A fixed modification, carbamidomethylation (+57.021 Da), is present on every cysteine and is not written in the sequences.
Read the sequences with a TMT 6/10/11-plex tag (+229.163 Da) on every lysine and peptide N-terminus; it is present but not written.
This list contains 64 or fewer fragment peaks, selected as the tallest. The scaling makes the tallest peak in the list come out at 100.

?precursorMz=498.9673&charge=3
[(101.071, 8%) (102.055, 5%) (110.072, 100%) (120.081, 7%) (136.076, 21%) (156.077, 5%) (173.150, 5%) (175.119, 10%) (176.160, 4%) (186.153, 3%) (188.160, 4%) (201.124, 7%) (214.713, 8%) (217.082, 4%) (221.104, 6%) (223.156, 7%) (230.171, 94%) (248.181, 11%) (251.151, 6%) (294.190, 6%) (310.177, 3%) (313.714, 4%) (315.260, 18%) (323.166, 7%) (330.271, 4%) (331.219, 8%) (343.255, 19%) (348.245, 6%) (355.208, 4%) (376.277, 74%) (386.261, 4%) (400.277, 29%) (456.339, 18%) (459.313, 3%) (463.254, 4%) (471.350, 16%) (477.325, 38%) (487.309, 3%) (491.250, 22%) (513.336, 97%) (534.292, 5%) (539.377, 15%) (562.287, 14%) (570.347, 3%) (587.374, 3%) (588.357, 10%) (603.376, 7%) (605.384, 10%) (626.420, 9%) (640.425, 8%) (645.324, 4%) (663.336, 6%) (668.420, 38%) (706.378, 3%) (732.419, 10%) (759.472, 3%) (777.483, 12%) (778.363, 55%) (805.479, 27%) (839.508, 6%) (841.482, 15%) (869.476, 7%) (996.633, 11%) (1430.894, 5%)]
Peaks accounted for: 102.055: imm. E, 110.072: imm. H, 230.171: cleaved tag, 313.714: y3²⁺, 315.260: a1, 343.255: b1, 376.277: y1, 456.339: b2, 513.336: y2, 539.377: b3-CH4SO, 603.376: b3, 626.420: y3, 668.420: b4-CH4SO, 732.419: b4, 805.479: b5-CH4SO, 841.482: a5, 869.476: b5
Candidates, best first:
#1 ILM[+15.9949]EHIHK [secure, 99%]
Modifications: oxidation on M3
Formula: C62[13C]8H117N15[15N]2O16S
Monoisotopic mass: 1493.8794 Da
Explained intensity: 57%
Backbone bonds with an ion: 7 of 7
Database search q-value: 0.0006
Source protein: Large ribosomal subunit protein eL19 (RPL19, P84098)
Stretches of unproven order: none

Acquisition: The sample under study is from Homo sapiens. Experimental condition: strain: iPSC line with NKX2-1 GFP and SFTPC tdTomato reporters; material: iPSC-derived alveolar epithelial type 2 cells; genotype: doxycycline-inducible KRAS G12D in AAVS1; extract: whole proteome; tmt mix: doxycycline vs vehicle. Proteins were subjected to digestion with trypsin. Instrument used: Q Exactive HF-X. These are deconvoluted peaks, so an ion of higher charge, the precursor included, can appear at its 1+ m/z.